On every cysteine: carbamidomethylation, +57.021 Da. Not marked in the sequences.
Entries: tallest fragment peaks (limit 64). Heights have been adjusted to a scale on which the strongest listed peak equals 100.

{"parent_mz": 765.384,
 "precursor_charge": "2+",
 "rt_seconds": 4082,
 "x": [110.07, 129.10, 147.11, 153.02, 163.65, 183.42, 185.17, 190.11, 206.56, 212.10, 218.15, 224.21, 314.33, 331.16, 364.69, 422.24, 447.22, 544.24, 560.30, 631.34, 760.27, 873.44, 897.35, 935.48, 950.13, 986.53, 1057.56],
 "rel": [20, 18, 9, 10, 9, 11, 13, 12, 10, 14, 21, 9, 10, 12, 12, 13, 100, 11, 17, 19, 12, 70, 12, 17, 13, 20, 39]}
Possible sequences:
* ASAENALNQAIDNAK (prob. 99%)
PTMs: none
Formula: C62H104N20O25
Calculated monoisotopic mass: 1528.7481 Da
Explained intensity: 63%
Cleavages seen: 8 of 14
Source protein: Outer membrane protein A (oipA, A0A1B4Z1M8)
Taxon: Helicobacter pylori
Measured neutral mass: 1528.753 Da
Stretches of unproven order: A1-N5, N8-Q9, D12-N13
Annotated peaks:
  447.22 y4
  873.44 y8
  1057.56 y10
  218.15 y2
  986.53 y9
  631.34 y6
  129.10 y1-H2O
  560.30 y5
  212.10 b3-H2O
  544.24 b6
  147.11 y1

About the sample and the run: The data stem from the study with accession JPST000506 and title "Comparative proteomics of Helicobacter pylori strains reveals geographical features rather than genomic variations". Conditions of this sample: organism: Helicobacter pylori. Protease for the digest: trypsin.